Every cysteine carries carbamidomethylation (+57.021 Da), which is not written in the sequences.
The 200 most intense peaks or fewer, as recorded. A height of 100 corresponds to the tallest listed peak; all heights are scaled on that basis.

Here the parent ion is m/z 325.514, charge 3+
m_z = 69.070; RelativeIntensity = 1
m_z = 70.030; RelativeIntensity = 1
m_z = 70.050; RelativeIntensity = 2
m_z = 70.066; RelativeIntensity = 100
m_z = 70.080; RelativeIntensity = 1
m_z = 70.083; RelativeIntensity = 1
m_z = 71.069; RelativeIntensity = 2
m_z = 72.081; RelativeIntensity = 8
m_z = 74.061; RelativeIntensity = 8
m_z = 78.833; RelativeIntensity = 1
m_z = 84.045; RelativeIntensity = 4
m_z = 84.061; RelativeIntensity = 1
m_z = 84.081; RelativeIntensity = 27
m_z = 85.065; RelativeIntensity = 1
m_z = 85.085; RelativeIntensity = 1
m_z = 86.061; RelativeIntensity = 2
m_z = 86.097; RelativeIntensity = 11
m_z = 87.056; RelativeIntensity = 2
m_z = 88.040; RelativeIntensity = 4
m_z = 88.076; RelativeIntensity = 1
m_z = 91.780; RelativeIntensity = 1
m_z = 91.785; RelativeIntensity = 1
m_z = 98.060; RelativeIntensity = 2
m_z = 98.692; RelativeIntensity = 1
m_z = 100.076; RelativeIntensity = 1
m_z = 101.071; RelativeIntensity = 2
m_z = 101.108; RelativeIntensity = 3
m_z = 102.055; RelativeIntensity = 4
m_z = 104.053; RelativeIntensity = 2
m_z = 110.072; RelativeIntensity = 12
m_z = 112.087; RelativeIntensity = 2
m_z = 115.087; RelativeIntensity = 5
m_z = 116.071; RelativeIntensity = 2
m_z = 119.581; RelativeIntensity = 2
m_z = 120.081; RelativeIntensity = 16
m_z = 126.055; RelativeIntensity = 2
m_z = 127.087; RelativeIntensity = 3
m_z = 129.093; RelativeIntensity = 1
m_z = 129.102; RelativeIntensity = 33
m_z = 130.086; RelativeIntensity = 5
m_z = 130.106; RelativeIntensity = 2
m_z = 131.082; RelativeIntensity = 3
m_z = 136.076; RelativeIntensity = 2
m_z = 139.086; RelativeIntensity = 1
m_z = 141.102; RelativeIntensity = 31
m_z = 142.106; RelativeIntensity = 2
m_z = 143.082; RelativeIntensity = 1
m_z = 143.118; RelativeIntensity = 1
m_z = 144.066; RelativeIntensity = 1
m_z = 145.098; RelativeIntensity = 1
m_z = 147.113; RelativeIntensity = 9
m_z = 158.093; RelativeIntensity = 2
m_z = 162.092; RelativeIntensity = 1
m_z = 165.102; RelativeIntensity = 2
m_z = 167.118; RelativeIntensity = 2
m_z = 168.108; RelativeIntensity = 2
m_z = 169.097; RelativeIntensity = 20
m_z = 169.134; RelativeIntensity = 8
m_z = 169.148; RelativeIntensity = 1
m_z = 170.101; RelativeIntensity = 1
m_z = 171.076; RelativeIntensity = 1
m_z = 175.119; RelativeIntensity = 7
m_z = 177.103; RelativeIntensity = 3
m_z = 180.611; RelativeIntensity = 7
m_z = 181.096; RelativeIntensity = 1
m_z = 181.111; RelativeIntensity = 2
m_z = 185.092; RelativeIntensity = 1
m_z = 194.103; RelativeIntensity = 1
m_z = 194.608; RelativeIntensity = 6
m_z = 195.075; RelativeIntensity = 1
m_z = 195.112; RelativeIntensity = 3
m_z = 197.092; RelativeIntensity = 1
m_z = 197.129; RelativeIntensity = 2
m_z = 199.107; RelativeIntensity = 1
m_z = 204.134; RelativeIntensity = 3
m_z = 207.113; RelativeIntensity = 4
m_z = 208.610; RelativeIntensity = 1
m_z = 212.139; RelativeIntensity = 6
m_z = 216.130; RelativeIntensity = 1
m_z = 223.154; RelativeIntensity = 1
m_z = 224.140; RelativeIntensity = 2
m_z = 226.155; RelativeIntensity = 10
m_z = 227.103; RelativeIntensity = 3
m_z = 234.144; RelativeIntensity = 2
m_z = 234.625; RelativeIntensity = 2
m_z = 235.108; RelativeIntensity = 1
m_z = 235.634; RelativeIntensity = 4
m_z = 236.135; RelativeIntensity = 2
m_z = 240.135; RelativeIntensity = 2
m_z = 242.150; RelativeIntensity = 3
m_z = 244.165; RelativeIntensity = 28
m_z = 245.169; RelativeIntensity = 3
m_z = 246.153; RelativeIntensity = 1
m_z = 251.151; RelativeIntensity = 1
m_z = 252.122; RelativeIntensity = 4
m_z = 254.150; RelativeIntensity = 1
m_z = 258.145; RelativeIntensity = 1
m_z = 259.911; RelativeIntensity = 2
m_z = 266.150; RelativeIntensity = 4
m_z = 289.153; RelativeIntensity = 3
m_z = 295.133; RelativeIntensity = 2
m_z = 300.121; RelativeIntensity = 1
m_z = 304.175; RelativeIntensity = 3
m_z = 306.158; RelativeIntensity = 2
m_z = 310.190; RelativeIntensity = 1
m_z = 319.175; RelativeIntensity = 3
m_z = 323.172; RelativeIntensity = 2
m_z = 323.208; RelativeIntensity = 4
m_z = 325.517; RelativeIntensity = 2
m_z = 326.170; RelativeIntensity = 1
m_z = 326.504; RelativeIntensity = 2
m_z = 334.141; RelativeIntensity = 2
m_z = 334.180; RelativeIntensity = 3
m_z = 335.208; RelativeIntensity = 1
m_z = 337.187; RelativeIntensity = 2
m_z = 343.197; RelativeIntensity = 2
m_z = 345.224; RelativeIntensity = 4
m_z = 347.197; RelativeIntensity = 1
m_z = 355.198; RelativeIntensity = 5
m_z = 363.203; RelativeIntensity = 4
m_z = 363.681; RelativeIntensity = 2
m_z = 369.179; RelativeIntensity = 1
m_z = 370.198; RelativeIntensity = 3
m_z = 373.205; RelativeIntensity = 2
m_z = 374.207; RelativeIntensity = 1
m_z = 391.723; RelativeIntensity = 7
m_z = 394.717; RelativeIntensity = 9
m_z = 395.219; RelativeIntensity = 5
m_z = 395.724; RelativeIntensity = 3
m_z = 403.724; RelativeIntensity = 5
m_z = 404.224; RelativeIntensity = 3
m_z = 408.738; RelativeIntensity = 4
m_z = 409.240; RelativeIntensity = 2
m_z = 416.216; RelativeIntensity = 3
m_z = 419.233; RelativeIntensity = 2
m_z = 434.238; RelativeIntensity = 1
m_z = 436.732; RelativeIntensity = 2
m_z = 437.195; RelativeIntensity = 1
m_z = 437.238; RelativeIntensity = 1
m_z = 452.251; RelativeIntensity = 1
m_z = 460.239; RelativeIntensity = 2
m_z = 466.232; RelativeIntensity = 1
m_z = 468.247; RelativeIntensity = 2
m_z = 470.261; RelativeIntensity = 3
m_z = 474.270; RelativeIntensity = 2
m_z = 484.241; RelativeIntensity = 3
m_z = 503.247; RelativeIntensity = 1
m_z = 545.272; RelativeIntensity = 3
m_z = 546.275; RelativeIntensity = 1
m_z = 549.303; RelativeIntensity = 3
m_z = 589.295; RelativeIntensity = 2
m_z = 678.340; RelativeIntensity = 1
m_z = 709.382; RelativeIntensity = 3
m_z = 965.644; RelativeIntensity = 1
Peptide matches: {"PAPAPAPEPK": "99%"}
PTMs: none
Chemical formula: C45H71N11O13
Backbone bonds with an ion: 8 of 9
Source protein: Histone-lysine N-methyltransferase 2A (Kmt2a, P55200)
Taxon: Mus musculus
Cleavage: one end was not made by the enzyme
Annotation:
mz,ion
147.113,y1 +K
74.061,y1^2
244.165,y2 +P
373.205,y3 +E
470.261,y4 +P
235.634,y4^2
709.382,y7 +APA
355.198,y7^2
403.724,y8^2 +P
169.097,b2 +PA
266.150,b3 +P
337.187,b4 +A
434.238,b5 +P
129.102,y1-H2O
130.086,y1-NH3
226.155,y2-H2O
452.251,y4-H2O
394.717,y8-H2O^2
319.175,b4-H2O
141.102,a2
325.517,precursor^3
199.107,int. PE-CO
227.103,int. PE
240.135,int. APA
70.066,immonium P
84.045,immonium E-H2O
84.081,immonium K-NH3
101.108,immonium K
102.055,immonium E
71.069,immonium P iso1
85.085,immonium K-NH3 iso1
130.106,y1-H2O iso1
142.106,a2 iso1
170.101,b2 iso1
236.135,y4^2 iso1
245.169,y2 iso1
395.219,y8-H2O^2 iso1
395.724,y8-H2O^2 iso2
404.224,y8^2 iso1

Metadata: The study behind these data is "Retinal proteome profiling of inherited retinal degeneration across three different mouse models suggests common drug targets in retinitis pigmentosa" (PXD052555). Sample origin: Mus musculus. Cleavage enzyme: trypsin. Instrument and fragmentation method: Q Exactive, HCD.